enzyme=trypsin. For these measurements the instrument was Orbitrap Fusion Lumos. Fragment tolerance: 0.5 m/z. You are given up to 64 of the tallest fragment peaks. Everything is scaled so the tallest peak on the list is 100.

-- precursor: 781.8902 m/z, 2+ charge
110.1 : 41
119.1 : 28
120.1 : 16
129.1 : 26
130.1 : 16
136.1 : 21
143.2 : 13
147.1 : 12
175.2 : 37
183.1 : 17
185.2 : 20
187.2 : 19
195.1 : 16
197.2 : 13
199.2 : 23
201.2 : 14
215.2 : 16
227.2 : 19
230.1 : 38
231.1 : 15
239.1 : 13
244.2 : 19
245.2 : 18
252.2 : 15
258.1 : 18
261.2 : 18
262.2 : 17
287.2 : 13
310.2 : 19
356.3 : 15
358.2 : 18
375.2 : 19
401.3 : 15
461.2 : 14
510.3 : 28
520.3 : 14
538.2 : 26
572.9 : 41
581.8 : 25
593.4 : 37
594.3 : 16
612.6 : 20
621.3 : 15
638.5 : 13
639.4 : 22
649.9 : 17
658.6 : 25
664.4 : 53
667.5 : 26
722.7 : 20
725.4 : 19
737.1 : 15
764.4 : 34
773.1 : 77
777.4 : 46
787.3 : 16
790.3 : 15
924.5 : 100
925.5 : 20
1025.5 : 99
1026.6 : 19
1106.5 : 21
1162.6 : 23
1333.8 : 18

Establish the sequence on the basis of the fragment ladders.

The uncharged mass of the precursor at m/z 781.8902 (2+) is 1561.766 Da.

In the y series, reading runs from the C-terminus and begins at water plus a proton (19.018):
y1 175.2: +156.2 = R
y2 262.2: +87.0 = S
y3 375.2: +113.0 = L/I
y5 593.4: +218.2 = perhaps A + F, or A + M(+15.99), or M + S (order unknown)
y6 664.4: +71.0 = A
y7 777.4: +113.0 = L/I
y8 924.5: +147.1 = F
y9 1025.5: +101.0 = T
y10 1162.6: +137.1 = H
y12 1333.8: +171.2 = perhaps G + N (order unknown)
Step from the final y ion to the whole peptide (MH+): 229.0 = perhaps D + N, or K/Q + T (order unknown)

b fragments, read from the N-terminus, starting with one proton (1.007):
b2 230.1: +229.1 = perhaps D + N, or K/Q + T (order unknown)
b3 287.2: +57.1 = G
b4 401.3: +114.1 = N
b5 538.2: +136.9 = H
b6 639.4: +101.2 = T

From these steps alone: [gap 229.1]GNHTFLA[gap 218.2]LSR. Each L may be isoleucine.

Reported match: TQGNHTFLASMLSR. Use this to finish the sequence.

TQ accounts for the 229.1 gap (calc. 229.106).
SM accounts for the 218.2 gap (calc. 218.073).
Calculated mass 1561.767 Da; observed 1561.766 Da.

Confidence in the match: very high
Fragment matches: 175.2 is y1+, 262.2 is y2+, 375.2 is y3+, 593.4 is y5+, 664.4 is y6+, 777.4 is y7+, 924.5 is y8+, 1025.5 is y9+, 1162.6 is y10+, 581.8 is y10++, 1333.8 is y12+, 667.5 is y12++, 230.1 is b2+, 287.2 is b3+, 401.3 is b4+, 538.2 is b5+, 639.4 is b6+, 244.2 is y2-H2O+, 572.9 is y10-H2O++, 520.3 is b5-H2O+, 621.3 is b6-H2O+, 510.3 is a5+, 773.1 is precursor-H2O++, 110.1 is imm. H, 120.1 is imm. F, 594.3 is y5+ M+1, 925.5 is y8+ M+1, 1026.6 is y9+ M+1